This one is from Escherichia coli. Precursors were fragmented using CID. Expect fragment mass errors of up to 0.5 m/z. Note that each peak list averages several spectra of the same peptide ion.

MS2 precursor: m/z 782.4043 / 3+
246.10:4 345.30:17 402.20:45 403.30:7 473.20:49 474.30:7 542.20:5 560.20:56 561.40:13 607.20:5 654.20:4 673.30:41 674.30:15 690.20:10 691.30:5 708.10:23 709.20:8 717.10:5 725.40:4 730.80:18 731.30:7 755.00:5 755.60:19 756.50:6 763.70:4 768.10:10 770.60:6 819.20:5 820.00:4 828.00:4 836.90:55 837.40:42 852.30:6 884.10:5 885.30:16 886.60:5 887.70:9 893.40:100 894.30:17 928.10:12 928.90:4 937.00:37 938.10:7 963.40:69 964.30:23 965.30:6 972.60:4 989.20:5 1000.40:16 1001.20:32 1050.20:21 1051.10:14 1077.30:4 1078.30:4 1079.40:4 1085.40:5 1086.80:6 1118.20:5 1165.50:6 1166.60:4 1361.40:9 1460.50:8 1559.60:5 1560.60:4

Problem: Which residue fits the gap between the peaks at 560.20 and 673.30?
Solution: Subtraction gives 113.10, which matches the residue mass of leucine or isoleucine (L/I) (113.08).

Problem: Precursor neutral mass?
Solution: The calculation (m/z − 1.00728) × 3 returns 2344.191 Da.

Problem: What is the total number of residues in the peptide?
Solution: 24 residues long.

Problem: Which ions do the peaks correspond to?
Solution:
* 246.10 = y2
* 345.30 = y3
* 402.20 = y4
* 403.30 = y4 13C
* 473.20 = y5
* 474.30 = y5 13C
* 542.20 = y6-H2O
* 560.20 = y6
* 607.20 = b6
* 673.30 = y7
* 674.30 = y7 13C
* 690.20 = b7-H2O
* 691.30 = b7-H2O 13C
* 708.10 = b7
* 709.20 = b7 13C
* 730.80 = b15++
* 828.00 = b17-H2O++
* 836.90 = b17++
* 885.30 = y9 or b18-NH3++
* 893.40 = b18++
* 928.10 = b19-H2O++
* 937.00 = b19++
* 963.40 = y20++ or b20-H2O++
* 972.60 = b20++
* 1001.20 = b21++
* 1050.20 = b22++
* 1361.40 = b14
* 1460.50 = b15
* 1559.60 = b16
* 1560.60 = b16 13C

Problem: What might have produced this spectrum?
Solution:
#1 FSGEDATPALEGADVVLISAGVAR	99%

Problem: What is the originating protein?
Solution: Malate dehydrogenase (mdh, P61889), residues 58 to 81.

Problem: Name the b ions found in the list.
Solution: b6, b7, b14, b15, b16, b17, b18, b19, b20, b21 and b22.